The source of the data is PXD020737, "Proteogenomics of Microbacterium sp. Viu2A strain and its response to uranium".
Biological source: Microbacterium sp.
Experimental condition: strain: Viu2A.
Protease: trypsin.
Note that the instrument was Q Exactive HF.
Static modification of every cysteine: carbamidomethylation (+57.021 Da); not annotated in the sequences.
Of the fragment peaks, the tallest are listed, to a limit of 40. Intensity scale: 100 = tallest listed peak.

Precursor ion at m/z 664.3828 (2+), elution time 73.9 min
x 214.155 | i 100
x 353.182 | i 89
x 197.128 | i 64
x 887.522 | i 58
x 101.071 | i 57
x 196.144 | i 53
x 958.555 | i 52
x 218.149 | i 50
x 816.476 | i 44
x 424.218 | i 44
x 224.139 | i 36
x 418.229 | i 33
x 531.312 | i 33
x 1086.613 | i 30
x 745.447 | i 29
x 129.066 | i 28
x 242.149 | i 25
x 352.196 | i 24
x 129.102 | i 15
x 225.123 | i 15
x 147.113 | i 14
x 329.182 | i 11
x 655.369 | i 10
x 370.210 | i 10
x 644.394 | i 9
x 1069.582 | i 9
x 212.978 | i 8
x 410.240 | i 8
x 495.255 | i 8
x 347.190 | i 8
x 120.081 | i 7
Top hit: QIQAAATLLAEAK
Reliability: 0.99
Other candidates: none found
Mods: none
Precursor error: +0.2 ppm
Intensity explained: 83%
Bonds covered: 11 of 12
Neutral mass: 1326.751 Da
Residues whose order the peaks leave open: Q1-I2
Identified fragments:
y1: 147.113
y2: 218.149
y3: 347.190
y4: 418.229
y5: 531.312
y6: 644.394
y7: 745.447
y8: 816.476
y9: 887.522
y10: 958.555
y11: 1086.613
b2: 242.149
b3: 370.210
y1-H2O: 129.102
y3-H2O: 329.182
y11-NH3: 1069.582
b2-H2O: 224.139
b2-NH3: 225.123
b3-H2O: 352.196
b3-NH3: 353.182
b4-NH3: 424.218
b5-NH3: 495.255
a1: 101.071
a2: 214.155
precursor-H2O(2+): 655.369